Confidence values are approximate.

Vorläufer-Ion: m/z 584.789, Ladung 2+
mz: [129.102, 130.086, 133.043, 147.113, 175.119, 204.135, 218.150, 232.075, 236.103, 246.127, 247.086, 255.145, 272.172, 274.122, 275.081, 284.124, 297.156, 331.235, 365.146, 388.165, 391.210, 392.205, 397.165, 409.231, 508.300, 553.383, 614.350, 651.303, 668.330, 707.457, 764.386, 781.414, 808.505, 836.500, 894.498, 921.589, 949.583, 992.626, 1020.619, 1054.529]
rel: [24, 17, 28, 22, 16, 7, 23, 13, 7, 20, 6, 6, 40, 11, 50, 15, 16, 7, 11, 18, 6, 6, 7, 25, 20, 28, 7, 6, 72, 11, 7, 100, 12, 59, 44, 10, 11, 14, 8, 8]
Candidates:
* (carb)-AC(cam)ILC(cam)VHPR [99%]
Molecular formula: C48H81N17O13S2
Calculated mass: 1167.5641 Da
From protein: Protein RRP5 homolog (PDCD11, Q14690)
Location: 329-337
Neutral mass: 1167.563 Da
Order not fixed by the main ion series: none
Interpreted peaks:
133.043  immonium C(cam)
175.119  y(1)
246.127  internal-C(cam)I-28
247.086  a(2)
255.145  y(2)-17
272.172  y(2)
274.122  internal-C(cam)I
275.081  b(2)
388.165  b(3)
391.210  y(6)^2+
392.205  y(3)-17
397.165  internal-C(cam)VH
409.231  y(3)
508.300  y(4)
651.303  y(5)-17
668.330  y(5)
764.386  y(6)-17
781.414  y(6)
894.498  y(7)
1054.529  y(8)

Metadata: The origin of the sample is Homo sapiens. Sample details: clinical group: histologically normal; time: adult; material: CD4+ T cells; extract: basic reversed-phase peptide fractionation; method: basic reversed-phase fractionation, LTQ Orbitrap Elite; fraction: 24. The protease used was trypsin. Fragmentation was done with HCD.